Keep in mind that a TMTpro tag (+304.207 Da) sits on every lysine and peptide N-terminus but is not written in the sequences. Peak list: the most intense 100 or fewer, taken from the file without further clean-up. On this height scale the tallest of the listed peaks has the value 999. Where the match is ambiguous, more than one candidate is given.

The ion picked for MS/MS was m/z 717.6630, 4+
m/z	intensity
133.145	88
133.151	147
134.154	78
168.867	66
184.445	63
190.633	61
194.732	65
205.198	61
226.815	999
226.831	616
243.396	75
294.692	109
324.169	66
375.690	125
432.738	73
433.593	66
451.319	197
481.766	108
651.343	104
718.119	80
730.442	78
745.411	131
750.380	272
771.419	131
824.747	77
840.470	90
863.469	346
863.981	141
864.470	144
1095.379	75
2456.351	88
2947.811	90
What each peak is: 451.319 is y1 | 294.692 is y2++ | 730.442 is y4 | 840.470 is y13++ | 750.380 is b4 | 863.469 is b5 | 771.419 is b11++ | 651.343 is a3 | 133.145 is tag reporter | 133.151 is tag reporter | 134.154 is tag reporter | 864.470 is b5 isotope
Ranking: {"ENMALVLITHDLALVAEAAHK": "90%"}
Error: -0.2 ppm | Matched intensity: 36%

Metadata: Digested with trypsin. Spectrometer: Orbitrap Fusion Lumos.